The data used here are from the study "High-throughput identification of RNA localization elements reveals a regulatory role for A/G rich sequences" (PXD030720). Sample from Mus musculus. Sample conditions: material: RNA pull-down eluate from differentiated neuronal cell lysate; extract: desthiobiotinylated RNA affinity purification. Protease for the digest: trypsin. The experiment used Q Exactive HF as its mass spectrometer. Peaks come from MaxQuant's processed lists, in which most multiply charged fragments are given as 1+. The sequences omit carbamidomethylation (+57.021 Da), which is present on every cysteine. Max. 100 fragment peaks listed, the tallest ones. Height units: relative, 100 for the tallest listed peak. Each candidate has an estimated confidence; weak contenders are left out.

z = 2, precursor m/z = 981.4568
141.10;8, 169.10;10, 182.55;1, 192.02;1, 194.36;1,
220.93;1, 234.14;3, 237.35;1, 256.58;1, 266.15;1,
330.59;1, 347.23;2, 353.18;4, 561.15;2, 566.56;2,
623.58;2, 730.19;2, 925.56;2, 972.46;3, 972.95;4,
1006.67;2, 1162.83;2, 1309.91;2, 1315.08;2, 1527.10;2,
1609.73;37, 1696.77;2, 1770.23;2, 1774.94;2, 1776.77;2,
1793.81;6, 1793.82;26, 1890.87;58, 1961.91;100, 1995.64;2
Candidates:
#1 APPSPSTNSSSNSSGEQLSK, probability 90%
Modifications: none
Elemental formula: C78H128N24O35
Monoisotopic mass: 1960.8974 Da
Precursor error: +0.8 ppm
Matched intensity: 80%
Cleavages seen: 6 of 19
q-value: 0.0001
Source protein: RNA-binding motif, single-stranded-interacting protein 3 (Rbms3, Q8BWL5)
Residues: 36-55
Taxon: Mus musculus
Precursor neutral mass: 1960.899 Da
Order not fixed by the main ion series: P5-Q17, S19-K20
Peak identities:
234.14  y2 +SK
347.23  y3 +L
1609.73  y16
1696.77  y17 +S
1793.81  y18 +P
1890.87  y19 +P
169.10  b2 +AP
266.15  b3 +P
353.18  b4 +S
141.10  a2
972.46  prec-H2O^2
972.95  prec-NH3^2
1961.91  prec